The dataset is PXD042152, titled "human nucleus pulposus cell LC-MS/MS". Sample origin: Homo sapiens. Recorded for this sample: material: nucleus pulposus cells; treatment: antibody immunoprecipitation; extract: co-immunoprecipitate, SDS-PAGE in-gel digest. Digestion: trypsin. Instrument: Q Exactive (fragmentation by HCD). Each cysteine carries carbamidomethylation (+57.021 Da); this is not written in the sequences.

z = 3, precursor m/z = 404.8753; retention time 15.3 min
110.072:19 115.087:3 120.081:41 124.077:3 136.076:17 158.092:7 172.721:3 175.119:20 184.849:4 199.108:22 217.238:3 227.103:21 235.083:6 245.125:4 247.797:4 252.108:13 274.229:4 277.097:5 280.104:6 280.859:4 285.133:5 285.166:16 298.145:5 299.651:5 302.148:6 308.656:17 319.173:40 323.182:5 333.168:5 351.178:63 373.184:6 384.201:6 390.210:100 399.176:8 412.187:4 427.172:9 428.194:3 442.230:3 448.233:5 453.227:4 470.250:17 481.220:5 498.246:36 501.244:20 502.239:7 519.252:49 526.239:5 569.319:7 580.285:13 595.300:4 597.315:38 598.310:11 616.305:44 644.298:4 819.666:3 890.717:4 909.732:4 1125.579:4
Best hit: VNHFVPEAGSR [99%]
Modified residues: none
Formula: C53H81N17O16
Precursor error: -0.5 ppm
Cleavages seen: 7 of 10
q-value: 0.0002
Protein: Collagen alpha-3(VI) chain (COL6A3, P12111)
Residues: 1728-1738
Organism: Homo sapiens
Stretches of unproven order: V1-H3, G9-S10
Matched peaks:
390.210: y4
351.178: b3
519.252: y5
616.305: y6
120.081: imm F
319.173: y3
597.315: b5
498.246: b4
199.108: internal-PE-CO
227.103: internal-PE
501.244: y5-H2O
175.119: y1
110.072: imm H
308.656: y6²⁺
470.250: a4
580.285: b5-NH3
252.108: internal-NH
399.176: internal-NHF
158.092: y1-NH3
569.319: a5
302.148: y3-NH3
384.201: internal-HFV
373.184: y4-NH3
481.220: b4-NH3
299.651: y6-H2O²⁺
333.168: b3-H2O
323.182: a3
285.133: internal-HF
245.125: y2-NH3